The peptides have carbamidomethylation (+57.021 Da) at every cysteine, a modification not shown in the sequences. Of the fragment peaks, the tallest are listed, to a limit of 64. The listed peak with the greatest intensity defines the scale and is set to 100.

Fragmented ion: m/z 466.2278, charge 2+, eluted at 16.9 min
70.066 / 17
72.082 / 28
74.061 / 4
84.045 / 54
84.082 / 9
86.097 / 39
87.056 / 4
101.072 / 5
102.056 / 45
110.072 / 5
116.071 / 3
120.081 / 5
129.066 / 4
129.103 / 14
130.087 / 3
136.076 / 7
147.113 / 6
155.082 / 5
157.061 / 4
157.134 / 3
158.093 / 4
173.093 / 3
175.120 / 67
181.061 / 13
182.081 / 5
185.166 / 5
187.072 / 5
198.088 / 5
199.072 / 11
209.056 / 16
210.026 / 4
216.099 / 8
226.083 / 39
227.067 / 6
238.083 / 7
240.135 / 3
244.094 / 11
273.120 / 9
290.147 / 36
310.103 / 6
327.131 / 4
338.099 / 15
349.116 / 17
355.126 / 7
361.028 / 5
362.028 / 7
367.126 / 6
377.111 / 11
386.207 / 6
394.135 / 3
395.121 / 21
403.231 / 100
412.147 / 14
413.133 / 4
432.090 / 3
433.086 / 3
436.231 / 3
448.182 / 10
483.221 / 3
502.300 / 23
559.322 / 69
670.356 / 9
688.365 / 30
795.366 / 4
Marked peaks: 403.231 (y3) | 559.322 (y5) | 175.120 (y1) | 84.045 (imm(E-H2O)) | 102.056 (a1) | 226.083 (b2-H2O) | 86.097 (imm(L/I)) | 290.147 (y2) | 688.365 (y6) | 72.082 (imm(V)) | 502.300 (y4) | 412.147 (b4-H2O) | 244.094 (b2) | 273.120 (y2-NH3) | 670.356 (y6-H2O) | 216.099 (a2) | 355.126 (b3-H2O) | 227.067 (b2-NH3) | 386.207 (y3-NH3) | 187.072 (internal EG) | 158.093 (y1-NH3) | 87.056 (imm(N)) | 413.133 (b4-NH3)
Proposed peptides:
#1 ENEGVIDR 99%
Matched intensity: 68%
Bond coverage: 6 of 7
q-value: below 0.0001
Protein's organism: Gibberella zeae
Neutral mass: 930.441 Da
Order taken from the database: E1-N2

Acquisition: Biological source: Fusarium graminearum. Stress granule-enriched fraction separated by SDS-PAGE; bands excised and trypsin digested; EASY-nLC-1000 with PepMap C18, 90 min gradient; Q Exactive, positive mode, data-dependent top-10 HCD. Conditions of this sample: extract: stress granule-enriched fraction. The enzyme used for digestion was trypsin. The spectra were recorded on Q Exactive.